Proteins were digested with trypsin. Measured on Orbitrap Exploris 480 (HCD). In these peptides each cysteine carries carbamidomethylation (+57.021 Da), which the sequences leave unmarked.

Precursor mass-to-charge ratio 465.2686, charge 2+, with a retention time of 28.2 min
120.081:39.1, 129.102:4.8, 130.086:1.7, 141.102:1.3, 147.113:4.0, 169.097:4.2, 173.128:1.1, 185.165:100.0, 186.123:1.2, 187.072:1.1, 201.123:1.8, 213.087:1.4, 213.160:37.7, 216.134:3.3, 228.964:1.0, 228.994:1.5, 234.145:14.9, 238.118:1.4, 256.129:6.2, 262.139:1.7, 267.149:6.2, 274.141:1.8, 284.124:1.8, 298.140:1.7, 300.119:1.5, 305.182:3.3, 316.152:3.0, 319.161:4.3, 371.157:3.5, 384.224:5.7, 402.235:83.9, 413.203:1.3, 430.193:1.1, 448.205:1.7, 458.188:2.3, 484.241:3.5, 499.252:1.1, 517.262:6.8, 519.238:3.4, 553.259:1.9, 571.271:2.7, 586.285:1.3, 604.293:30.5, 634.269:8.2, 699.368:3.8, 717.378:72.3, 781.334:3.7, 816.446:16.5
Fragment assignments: {"a2": 185.165, "y4": 402.235, "y7": 717.378, "b2": 213.160, "y6": 604.293, "y8": 816.446, "y2": 234.145, "y5": 517.262, "int PAS": 256.129, "y4-H2O": 384.224, "y1-H2O": 129.102, "int PA": 169.097, "y1": 147.113, "y7-H2O": 699.368, "int SDPA": 371.157, "y3": 305.182, "y2-H2O": 216.134, "int ISD": 316.152, "int DPA": 284.124, "int IS": 201.123, "y1-NH3": 130.086, "int ISD-H2O": 298.140, "int SDP": 300.119, "int PAS-H2O": 238.118, "int DP": 213.087, "y6-H2O": 586.285, "int PA-CO": 141.102, "int ISDP": 413.203, "int IS-CO": 173.128, "y5-H2O": 499.252}
Proposed sequence: IVISDPASK (99%)
Mods: none | Formula: C41H72N10O14 | Explained intensity: 83% | Bond coverage: 8 of 8 | Neutral mass: 928.523 Da | Stretches of unproven order: none